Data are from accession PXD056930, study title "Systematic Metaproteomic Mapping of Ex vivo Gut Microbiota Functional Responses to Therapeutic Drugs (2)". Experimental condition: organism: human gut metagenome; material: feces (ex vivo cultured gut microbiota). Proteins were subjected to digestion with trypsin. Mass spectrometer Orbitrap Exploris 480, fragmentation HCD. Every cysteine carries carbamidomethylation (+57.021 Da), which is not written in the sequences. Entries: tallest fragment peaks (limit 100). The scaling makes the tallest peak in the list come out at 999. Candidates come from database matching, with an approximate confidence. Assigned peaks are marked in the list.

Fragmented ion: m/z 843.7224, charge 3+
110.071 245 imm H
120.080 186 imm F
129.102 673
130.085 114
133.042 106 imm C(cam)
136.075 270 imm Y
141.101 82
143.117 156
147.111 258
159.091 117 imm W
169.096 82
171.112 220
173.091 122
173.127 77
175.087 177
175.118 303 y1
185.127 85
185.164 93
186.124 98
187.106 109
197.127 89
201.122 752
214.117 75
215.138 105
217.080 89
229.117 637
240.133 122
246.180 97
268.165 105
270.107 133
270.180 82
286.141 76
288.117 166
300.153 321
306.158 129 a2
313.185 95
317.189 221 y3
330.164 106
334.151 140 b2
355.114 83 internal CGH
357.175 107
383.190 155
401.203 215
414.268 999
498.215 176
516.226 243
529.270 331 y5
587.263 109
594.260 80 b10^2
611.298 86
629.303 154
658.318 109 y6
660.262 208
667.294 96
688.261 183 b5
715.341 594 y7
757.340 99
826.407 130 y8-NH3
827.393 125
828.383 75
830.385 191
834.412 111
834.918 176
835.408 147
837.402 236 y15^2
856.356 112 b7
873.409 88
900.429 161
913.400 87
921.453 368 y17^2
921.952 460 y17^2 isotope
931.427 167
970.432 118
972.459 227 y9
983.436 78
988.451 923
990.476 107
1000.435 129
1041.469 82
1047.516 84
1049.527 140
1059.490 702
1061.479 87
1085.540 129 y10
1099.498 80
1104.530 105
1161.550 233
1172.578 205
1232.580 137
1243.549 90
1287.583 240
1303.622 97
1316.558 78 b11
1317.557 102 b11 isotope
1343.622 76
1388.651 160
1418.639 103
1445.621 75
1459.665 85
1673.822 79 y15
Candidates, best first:
#1 FWCGHPAPYAEQLEKGEPDAAR | 0.99
Modified residues: only the fixed ones
Formula: C113H161N31O34S
Precursor mass error: -3.5 ppm
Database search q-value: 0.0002
Order not fixed by the main ion series: F1-W2, C3-H5, P6-A7, P8-A10, E14-K15, P18-D19